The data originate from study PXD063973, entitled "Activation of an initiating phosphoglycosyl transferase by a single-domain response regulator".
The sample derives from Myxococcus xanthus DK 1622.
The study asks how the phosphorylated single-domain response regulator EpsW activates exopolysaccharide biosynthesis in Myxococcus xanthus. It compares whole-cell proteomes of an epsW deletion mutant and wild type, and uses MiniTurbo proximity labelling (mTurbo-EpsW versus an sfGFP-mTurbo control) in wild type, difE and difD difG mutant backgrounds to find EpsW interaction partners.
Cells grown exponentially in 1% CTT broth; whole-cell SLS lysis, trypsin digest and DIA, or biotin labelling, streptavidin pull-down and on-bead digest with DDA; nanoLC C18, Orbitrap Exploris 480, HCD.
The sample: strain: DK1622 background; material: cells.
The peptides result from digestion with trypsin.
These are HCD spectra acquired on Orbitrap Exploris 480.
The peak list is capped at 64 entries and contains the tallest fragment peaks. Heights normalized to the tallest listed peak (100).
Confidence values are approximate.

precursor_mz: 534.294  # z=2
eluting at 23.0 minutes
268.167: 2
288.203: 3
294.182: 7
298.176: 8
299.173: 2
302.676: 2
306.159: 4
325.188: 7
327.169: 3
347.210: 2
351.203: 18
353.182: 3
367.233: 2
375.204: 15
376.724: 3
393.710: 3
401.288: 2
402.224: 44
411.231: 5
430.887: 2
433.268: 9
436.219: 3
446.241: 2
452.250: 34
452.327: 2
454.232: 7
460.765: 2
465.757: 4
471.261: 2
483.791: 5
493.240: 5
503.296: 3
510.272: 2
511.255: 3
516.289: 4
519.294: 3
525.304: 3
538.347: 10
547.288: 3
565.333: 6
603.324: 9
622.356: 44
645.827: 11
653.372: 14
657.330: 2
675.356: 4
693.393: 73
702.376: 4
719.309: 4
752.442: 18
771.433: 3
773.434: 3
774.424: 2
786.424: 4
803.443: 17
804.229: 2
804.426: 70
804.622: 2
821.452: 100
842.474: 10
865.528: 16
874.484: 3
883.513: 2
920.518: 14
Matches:
- FVQAGLTGFK - 0.90
Modifications: none
Formula: C51H78N12O13
Monoisotopic mass: 1066.5811 Da
Bonds covered: 8 of 9
Measured neutral mass: 1066.573 Da
Order taken from the database: F9-K10
Fragment assignments:
  294.182 y2
  351.203 y3
  452.250 y4
  565.333 y5
  622.356 y6
  693.393 y7
  821.452 y8
  411.231 y8 2+
  920.518 y9
  460.765 y9 2+
  375.204 b3
  446.241 b4
  774.424 b8
  302.676 y6-H2O 2+
  803.443 y8-H2O
  804.426 y8-NH3
  402.224 y8-H2O 2+
  347.210 a3
  299.173 int. VQA